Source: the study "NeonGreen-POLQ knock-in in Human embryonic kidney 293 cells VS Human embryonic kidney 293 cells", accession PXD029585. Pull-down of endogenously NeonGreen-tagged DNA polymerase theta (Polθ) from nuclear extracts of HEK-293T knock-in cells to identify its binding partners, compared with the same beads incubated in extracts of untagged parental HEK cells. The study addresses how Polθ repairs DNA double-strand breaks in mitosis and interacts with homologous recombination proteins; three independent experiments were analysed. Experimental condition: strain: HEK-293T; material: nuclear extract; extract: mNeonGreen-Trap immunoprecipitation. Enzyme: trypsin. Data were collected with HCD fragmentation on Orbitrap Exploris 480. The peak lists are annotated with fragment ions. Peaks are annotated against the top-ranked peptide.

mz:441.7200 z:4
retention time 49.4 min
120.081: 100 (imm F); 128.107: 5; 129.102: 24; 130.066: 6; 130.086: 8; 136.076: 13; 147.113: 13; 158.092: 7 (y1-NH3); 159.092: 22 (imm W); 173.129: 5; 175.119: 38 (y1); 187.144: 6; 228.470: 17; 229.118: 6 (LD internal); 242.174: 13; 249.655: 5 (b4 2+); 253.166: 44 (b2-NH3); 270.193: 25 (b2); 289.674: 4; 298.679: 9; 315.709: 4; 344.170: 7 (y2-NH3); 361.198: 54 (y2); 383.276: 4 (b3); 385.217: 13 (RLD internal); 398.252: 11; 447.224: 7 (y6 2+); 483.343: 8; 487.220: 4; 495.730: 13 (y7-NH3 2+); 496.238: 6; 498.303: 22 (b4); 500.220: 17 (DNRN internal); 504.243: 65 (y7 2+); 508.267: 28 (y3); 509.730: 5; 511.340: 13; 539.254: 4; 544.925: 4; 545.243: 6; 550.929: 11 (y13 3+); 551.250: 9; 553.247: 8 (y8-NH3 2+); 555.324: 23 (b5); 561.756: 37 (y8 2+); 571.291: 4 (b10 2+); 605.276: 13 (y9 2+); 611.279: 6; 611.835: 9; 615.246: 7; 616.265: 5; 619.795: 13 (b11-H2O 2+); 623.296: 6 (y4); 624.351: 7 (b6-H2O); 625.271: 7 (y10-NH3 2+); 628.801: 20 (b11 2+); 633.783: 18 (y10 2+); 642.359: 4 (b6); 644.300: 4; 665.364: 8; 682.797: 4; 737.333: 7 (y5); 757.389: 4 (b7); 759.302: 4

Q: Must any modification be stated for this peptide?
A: No.

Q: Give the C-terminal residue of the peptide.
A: Arginine [R].

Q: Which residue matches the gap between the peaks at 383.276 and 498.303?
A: The spacing comes out at 115.027. That corresponds to aspartate (D), residue mass 115.027.

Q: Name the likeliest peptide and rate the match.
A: LRLDGSDNRNDFWR, secure